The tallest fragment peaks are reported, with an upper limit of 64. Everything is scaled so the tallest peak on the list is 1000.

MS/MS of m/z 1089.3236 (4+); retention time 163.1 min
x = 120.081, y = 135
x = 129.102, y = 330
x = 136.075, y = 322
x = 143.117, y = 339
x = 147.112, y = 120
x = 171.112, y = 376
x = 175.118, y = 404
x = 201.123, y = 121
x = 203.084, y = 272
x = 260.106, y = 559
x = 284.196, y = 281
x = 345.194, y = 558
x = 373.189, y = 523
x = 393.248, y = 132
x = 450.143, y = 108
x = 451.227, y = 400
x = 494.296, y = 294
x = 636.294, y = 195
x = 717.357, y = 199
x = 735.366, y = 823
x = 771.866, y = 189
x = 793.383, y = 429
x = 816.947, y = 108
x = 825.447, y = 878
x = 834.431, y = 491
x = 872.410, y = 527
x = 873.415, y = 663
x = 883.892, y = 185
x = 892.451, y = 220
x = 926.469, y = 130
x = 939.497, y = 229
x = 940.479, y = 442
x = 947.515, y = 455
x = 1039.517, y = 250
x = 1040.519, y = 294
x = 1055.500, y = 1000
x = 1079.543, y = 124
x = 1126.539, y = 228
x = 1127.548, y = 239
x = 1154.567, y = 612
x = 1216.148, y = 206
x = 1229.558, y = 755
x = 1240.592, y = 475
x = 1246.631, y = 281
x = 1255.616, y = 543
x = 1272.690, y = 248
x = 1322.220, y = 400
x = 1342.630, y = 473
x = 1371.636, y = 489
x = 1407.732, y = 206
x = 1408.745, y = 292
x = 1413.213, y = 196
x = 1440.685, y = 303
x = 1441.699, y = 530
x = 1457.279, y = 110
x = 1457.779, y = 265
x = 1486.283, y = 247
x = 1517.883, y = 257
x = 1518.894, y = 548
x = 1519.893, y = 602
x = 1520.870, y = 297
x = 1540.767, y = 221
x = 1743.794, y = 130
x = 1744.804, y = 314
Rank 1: AVLFC[Carbamidomethyl]LSEDKKNIILEEGKEILVGDVGQTVDDPYATFVK at M+1
Chance of being right: 0.45
Close rivals: AVLFC[Carbamidomethyl]LSEDKKN[Deamidated]IILEEGKEILVGDVGQTVDDPYATFVK (prob. 0.45)
Source protein: Cofilin-1 (CFL1, P23528); Residues: 35-73; Taxon: Homo sapiens; Observed mass: 4353.265 Da (M+1 peak)
What each peak is (top candidate):
x = 120.081, y = 135, annotation = imm(F)
x = 129.102, y = 330, annotation = y1-H2O
x = 136.075, y = 322, annotation = imm(Y)
x = 143.117, y = 339, annotation = a2
x = 147.112, y = 120, annotation = y1
x = 171.112, y = 376, annotation = b2
x = 175.118, y = 404, annotation = ?
x = 201.123, y = 121, annotation = ?
x = 203.084, y = 272, annotation = ?
x = 260.106, y = 559, annotation = ?
x = 284.196, y = 281, annotation = b3
x = 345.194, y = 558, annotation = ?
x = 373.189, y = 523, annotation = ?
x = 393.248, y = 132, annotation = y3
x = 450.143, y = 108, annotation = ?
x = 451.227, y = 400, annotation = ?
x = 494.296, y = 294, annotation = y4
x = 636.294, y = 195, annotation = ?
x = 717.357, y = 199, annotation = ?
x = 735.366, y = 823, annotation = ?
x = 771.866, y = 189, annotation = ?
x = 793.383, y = 429, annotation = ?
x = 816.947, y = 108, annotation = ?
x = 825.447, y = 878, annotation = y7
x = 834.431, y = 491, annotation = ?
x = 872.410, y = 527, annotation = ?
x = 873.415, y = 663, annotation = ?
x = 883.892, y = 185, annotation = ?
x = 892.451, y = 220, annotation = ?
x = 926.469, y = 130, annotation = ?
x = 939.497, y = 229, annotation = ?
x = 940.479, y = 442, annotation = y8
x = 947.515, y = 455, annotation = ?
x = 1039.517, y = 250, annotation = ?
x = 1040.519, y = 294, annotation = ?
x = 1055.500, y = 1000, annotation = y9
x = 1079.543, y = 124, annotation = ?
x = 1126.539, y = 228, annotation = ?
x = 1127.548, y = 239, annotation = ?
x = 1154.567, y = 612, annotation = y10
x = 1216.148, y = 206, annotation = ?
x = 1229.558, y = 755, annotation = ?
x = 1240.592, y = 475, annotation = ?
x = 1246.631, y = 281, annotation = ?
x = 1255.616, y = 543, annotation = y11
x = 1272.690, y = 248, annotation = ?
x = 1322.220, y = 400, annotation = ?
x = 1342.630, y = 473, annotation = ?
x = 1371.636, y = 489, annotation = ?
x = 1407.732, y = 206, annotation = ?
x = 1408.745, y = 292, annotation = ?
x = 1413.213, y = 196, annotation = ?
x = 1440.685, y = 303, annotation = y13
x = 1441.699, y = 530, annotation = y13 M+1
x = 1457.279, y = 110, annotation = b26²⁺
x = 1457.779, y = 265, annotation = b26²⁺ M+1
x = 1486.283, y = 247, annotation = ?
x = 1517.883, y = 257, annotation = ?
x = 1518.894, y = 548, annotation = ?
x = 1519.893, y = 602, annotation = ?
x = 1520.870, y = 297, annotation = ?
x = 1540.767, y = 221, annotation = ?
x = 1743.794, y = 130, annotation = ?
x = 1744.804, y = 314, annotation = ?

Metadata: Sampled organism(s): Homo sapiens. Sample details: method: strong cation exchange fractionation; extract: strong cation exchange peptide fraction; fraction: SCX fraction X. Enzymatic digestion was performed using trypsin. Fragmentation used: HCD.